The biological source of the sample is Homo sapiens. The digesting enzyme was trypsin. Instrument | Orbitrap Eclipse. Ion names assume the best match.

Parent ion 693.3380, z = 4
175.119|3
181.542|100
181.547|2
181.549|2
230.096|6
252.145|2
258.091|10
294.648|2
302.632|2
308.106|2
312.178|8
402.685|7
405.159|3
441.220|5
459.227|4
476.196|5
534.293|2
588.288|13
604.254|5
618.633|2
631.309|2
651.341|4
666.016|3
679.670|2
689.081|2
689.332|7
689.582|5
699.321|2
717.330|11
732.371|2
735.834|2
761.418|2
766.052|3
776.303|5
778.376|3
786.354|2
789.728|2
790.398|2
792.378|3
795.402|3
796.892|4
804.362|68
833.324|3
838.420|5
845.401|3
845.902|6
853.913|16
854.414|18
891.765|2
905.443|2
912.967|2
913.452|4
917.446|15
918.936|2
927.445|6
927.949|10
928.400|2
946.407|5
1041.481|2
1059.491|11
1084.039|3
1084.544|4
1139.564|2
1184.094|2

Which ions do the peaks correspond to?
175.119 y1+ +R, 312.178 y2+ +H, 441.220 y3+ +E, 588.288 y4+ +F, 294.648 y4++, 717.330 y5+ +E, 804.362 y6+ +S, 402.685 y6++, 917.446 y7+ +I, 459.227 y7++, 735.834 y11++, 792.378 y12++ +L, 912.967 y14++ +IK, 1084.039 y18++, 838.420 y21+++ +FAQ, 891.765 y22+++ +C(cam), 258.091 b2+ +PC(cam), 405.159 b3+ +F, 476.196 b4+ +A, 604.254 b5+ +Q, 776.303 b7+ +GD, 833.324 b8+ +G, 946.407 b9+ +L, 1059.491 b10+ +I, 732.371 b13++ +KLY, 796.892 b14++ +E, 853.913 b15++ +N, 927.445 b16++ +F, 699.321 y5-H2O+, 786.354 y6-H2O+, 1139.564 y19-NH3++, 928.400 b9-H2O+, 1041.481 b10-H2O+, 845.401 b15-NH3++, 918.936 b16-NH3++, 230.096 a2+, 689.081 parent-NH3++++, 308.106 int C(cam)F, 534.293 int KLYE, 854.414 b15++ M+1, 927.949 b16++ M+1, 1084.544 y18++ M+1

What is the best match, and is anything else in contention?
PC(cam)FAQGDGLIKLYENFISEFEHR
Assignment confidence: secure

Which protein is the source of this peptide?
26S proteasome non-ATPase regulatory subunit 13 (PSMD13, Q9UNM6), residues 48 to 70.

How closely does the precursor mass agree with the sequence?
The error is +0.3 ppm, given a calculated m/z of 693.3378.

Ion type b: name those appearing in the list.
b2, b3, b4, b5, b7, b8, b9, b10, b13, b14, b15 and b16.

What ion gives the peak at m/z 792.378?
That peak, m/z 792.378, is y12++: the last 12 residues (LYENFISEFEHR), charge 2+.